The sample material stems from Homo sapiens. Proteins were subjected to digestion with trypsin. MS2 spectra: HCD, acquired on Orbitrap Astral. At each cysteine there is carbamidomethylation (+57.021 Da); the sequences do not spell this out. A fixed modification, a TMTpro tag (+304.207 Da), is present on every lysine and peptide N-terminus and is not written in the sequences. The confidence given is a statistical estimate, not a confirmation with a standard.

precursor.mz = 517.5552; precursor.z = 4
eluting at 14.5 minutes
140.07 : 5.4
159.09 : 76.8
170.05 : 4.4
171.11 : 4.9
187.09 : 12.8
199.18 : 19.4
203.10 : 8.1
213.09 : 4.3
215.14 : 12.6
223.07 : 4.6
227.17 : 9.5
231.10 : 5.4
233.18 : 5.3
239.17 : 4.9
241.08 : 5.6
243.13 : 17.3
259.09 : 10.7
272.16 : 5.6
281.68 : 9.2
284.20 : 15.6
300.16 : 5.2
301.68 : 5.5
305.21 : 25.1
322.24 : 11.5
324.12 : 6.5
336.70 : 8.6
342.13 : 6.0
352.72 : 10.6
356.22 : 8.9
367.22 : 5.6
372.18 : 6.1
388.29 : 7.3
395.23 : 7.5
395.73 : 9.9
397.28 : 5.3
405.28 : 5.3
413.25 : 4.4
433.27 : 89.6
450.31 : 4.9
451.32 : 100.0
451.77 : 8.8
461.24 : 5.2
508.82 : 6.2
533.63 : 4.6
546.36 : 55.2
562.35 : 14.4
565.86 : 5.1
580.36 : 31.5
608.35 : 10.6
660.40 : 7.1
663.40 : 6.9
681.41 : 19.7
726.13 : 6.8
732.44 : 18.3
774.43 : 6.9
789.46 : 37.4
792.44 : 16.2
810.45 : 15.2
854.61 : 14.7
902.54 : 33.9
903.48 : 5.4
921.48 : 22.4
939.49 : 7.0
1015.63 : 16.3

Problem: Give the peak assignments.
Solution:
- y_1, 451.32
- y_2, 580.36
- y_3, 681.41
- y_4, 810.45
- y_5, 939.49
- b_1, 433.27
- b_2, 546.36
- b_3, 732.44
- b_4, 789.46
- b_5, 902.54
- b_6, 1015.63
- y_2-H2O, 562.35
- y_2-H2O^2, 281.68
- y_3-H2O, 663.40
- y_4-H2O, 792.44
- y_5-H2O, 921.48
- y_5-H2O^2, 461.24
- a_1, 405.28
- int. GL, 171.11
- int. LL-CO, 199.18
- int. ET-CO, 203.10
- int. ET-H2O, 213.09
- int. IE-CO, 215.14
- int. LL, 227.17
- int. ET, 231.10
- int. EE-H2O, 241.08
- int. IE, 243.13
- int. EE, 259.09
- int. GLL, 284.20
- int. LIE, 356.22
- int. IEE, 372.18
- int. GLLI, 397.28
- imm. W, 159.09
- intact tag, 305.21

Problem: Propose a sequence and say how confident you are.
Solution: QLWGLLIEETEK (confident)

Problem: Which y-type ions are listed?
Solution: y1, y2, y3, y4 and y5.

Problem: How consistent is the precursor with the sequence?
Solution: The computed m/z is 517.5550; the error is therefore +0.4 ppm.